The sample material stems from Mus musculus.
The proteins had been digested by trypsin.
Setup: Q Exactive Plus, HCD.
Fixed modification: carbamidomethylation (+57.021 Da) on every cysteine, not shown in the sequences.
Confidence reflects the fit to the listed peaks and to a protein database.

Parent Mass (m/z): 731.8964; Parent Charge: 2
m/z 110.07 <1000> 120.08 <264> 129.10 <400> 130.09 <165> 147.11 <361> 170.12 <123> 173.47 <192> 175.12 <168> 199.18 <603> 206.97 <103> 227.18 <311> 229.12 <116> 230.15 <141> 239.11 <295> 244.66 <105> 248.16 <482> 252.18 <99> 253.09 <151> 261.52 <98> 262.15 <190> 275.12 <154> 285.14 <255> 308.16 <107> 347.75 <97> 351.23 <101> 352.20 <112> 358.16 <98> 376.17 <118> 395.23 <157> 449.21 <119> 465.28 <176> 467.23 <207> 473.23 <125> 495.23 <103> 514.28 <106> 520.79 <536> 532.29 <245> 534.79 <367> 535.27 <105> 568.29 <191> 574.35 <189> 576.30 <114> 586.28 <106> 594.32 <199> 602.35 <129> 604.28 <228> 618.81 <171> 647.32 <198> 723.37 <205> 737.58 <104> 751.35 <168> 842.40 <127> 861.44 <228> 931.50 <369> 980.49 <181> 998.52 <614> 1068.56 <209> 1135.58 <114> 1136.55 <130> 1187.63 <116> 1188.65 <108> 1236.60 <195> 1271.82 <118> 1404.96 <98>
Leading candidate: LLTHHK(hib)DHFTK 90%
Modifications: hydroxyisobutyrylation on K6; Calculated mass: 1461.7728 Da; Error: +3.7 ppm; Explained intensity: 70%; Cleavages seen: 9 of 10; Protein: T-complex protein 1 subunit beta (Cct2, P80314)
Ion assignments: [(147.11, "y1"), (248.16, "y2"), (395.23, "y3"), (532.29, "y4"), (647.32, "y5"), (861.44, "y6"), (998.52, "y7"), (1135.58, "y8"), (568.29, "y8²⁺"), (1236.60, "y9"), (618.81, "y9²⁺"), (227.18, "b2"), (465.28, "b4"), (602.35, "b5"), (931.50, "b7"), (1068.56, "b8"), (534.79, "b8²⁺"), (129.10, "y1-H2O"), (130.09, "y1-NH3"), (230.15, "y2-H2O"), (514.28, "y4-H2O"), (980.49, "y7-H2O"), (199.18, "a2"), (574.35, "a5"), (723.37, "p-NH3²⁺"), (239.11, "TH internal"), (253.09, "DH internal"), (275.12, "HH internal"), (285.14, "HF internal"), (352.20, "HK(hib) internal"), (376.17, "THH internal"), (467.23, "HK(hib)D internal"), (604.28, "HHK(hib)D internal"), (110.07, "imm. H"), (120.08, "imm. F")]